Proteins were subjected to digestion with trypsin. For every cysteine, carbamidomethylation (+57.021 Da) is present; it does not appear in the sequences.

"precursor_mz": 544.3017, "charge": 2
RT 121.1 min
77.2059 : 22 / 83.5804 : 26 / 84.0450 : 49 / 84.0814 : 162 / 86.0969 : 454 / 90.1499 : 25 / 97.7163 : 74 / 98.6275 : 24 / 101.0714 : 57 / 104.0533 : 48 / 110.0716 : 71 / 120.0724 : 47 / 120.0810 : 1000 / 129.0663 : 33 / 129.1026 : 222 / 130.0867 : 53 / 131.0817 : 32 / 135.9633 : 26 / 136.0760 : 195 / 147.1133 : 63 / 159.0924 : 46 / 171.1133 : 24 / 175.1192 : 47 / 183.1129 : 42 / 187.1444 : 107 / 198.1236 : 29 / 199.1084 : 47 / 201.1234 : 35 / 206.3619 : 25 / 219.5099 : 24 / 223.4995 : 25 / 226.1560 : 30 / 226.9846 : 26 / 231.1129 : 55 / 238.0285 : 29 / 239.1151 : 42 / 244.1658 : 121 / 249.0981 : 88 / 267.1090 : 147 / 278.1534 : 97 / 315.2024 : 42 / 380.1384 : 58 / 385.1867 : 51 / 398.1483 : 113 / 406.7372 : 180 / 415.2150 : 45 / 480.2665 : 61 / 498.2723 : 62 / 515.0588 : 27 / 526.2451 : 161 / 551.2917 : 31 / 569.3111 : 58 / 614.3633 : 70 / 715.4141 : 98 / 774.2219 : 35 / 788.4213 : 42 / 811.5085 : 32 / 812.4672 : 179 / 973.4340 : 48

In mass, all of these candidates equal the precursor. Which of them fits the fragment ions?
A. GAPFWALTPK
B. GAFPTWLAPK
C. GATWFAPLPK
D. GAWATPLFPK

B, namely GAFPTWLAPK. The b and y ion matches total 5 for A, 9 for B, 4 for C and 4 for D.

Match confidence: confident, 99%
Peak identities: {"120.0810": "imm(F)", "86.0969": "imm(L/I)", "129.1026": "y1-18", "406.7372": "y7^2+", "812.4672": "y7", "84.0814": "imm(K-17)", "244.1658": "y2", "715.4141": "y6", "614.3633": "y5", "147.1133": "y1", "498.2723": "PTWL internal", "480.2665": "y8^2+", "569.3111": "PTWLA internal", "101.0714": "a2", "130.0867": "y1-17", "385.1867": "PTW internal", "199.1084": "PT internal", "159.0924": "imm(W)", "315.2024": "y3", "129.0663": "b2", "226.1560": "y2-18", "171.1133": "PT-28 internal"}